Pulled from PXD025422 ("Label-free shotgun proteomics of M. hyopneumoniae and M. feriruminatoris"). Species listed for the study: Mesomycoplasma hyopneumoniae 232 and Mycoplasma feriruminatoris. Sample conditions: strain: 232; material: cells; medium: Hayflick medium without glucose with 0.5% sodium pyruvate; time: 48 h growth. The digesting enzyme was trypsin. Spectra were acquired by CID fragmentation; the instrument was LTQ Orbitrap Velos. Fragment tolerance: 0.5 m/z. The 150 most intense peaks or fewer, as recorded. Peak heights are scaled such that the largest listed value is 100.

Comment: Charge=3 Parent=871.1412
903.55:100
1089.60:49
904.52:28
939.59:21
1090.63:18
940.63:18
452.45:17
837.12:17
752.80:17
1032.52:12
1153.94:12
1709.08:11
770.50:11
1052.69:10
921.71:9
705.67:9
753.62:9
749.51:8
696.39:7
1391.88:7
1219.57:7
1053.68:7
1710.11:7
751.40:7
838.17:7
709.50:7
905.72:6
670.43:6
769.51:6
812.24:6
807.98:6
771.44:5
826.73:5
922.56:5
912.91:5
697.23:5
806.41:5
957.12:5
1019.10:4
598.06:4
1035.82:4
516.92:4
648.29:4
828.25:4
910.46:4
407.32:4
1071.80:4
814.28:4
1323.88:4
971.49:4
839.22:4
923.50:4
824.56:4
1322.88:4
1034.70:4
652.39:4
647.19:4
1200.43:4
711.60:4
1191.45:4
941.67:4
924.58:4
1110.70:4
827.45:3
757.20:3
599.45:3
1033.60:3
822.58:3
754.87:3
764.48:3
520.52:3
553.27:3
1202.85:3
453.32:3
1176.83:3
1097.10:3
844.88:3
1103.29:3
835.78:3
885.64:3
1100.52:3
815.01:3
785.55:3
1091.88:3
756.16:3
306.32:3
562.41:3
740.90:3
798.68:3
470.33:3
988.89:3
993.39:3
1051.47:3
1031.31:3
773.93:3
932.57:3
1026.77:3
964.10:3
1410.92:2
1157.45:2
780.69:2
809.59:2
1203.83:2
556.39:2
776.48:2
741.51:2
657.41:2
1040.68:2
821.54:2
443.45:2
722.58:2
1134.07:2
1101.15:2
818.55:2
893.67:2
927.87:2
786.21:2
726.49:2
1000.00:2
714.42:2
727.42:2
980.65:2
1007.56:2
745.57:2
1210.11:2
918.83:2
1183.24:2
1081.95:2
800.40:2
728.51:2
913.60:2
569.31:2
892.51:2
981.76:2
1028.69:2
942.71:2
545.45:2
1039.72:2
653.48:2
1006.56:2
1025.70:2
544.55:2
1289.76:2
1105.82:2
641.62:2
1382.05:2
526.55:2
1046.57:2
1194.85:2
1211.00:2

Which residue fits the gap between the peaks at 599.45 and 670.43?
Difference 70.98, in line with alanine (A) (residue mass 71.04).

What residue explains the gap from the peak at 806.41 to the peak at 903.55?
The spacing comes out at 97.14. That corresponds to proline (P), residue mass 97.05.

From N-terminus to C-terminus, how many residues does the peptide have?
Number of residues: 26.

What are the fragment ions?
903.55  y8
1089.60  y10
904.52  y8+i
939.59  b10
1090.63  y10+i
452.45  y8^2
837.12  y16^2
1032.52  y9
1153.94  b24^2
1709.08  b18
1052.69  b11
921.71  b10-H2O or y18^2
705.67  b15^2
749.51  y6
1391.88  b15-H2O
1053.68  b11+i
1710.11  b18+i
709.50  y13^2
670.43  b7
769.51  b8
806.41  y7
407.32  y3
1322.88  b14
1034.70  b11-H2O
652.39  b7-H2O
599.45  b6
1033.60  y9+i
470.33  b5
653.48  b7-H2O+i
1194.85  b13

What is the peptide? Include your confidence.
LVSIGEAVGIIAAQSIGEPGTQLTMR
Certainty: 99%
Other candidates: none

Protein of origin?
DNA-directed RNA polymerase subunit beta' (rpoC, Q5ZZS2, Mesomycoplasma hyopneumoniae), residues 1112 to 1137.

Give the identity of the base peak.
The m/z 903.55 peak is y8, meaning the last 8 residues (PGTQLTMR), charge 1+.

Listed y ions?
y3, y6, y7, y8, y9, y10, y13 and y16.

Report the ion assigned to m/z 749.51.
The signal at m/z 749.51 is annotated y6: the last 6 residues (TQLTMR), charge 1+.